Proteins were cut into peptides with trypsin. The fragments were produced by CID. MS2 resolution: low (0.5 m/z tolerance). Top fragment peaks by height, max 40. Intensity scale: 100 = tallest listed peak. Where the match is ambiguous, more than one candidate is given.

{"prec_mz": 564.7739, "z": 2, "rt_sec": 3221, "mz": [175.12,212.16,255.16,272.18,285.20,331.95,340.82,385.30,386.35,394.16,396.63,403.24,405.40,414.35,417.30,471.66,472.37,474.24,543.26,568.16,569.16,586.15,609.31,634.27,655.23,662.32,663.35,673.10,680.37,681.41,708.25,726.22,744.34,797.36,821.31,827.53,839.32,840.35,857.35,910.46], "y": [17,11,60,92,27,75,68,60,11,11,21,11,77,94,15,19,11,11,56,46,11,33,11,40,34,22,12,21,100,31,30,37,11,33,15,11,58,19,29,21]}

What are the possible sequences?
EGDFHSALPR [0.99]

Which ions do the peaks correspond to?
680.37: y6 | 414.35: y7^2 | 272.18: y2 | 340.82: y6^2 | 385.30: y3 | 839.32: b8-H2O | 543.26: y5 | 568.16: b5-H2O | 726.22: b7-H2O | 655.23: b6-H2O | 586.15: b5 | 681.41: y6 M+1 | 857.35: b8 | 662.32: y6-H2O | 673.10: b6 | 840.35: b8-H2O M+1 | 471.66: y8^2 | 175.12: y1 | 386.35: y3 M+1 | 744.34: b7 | 827.53: y7 | 569.16: b5-H2O M+1

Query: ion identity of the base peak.
The ion at m/z 680.37 is y6, corresponding to the last 6 residues (HSALPR), charge 1+.

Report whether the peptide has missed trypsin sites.
None were missed.

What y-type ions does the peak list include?
y1, y2, y3, y5, y6, y7 and y8.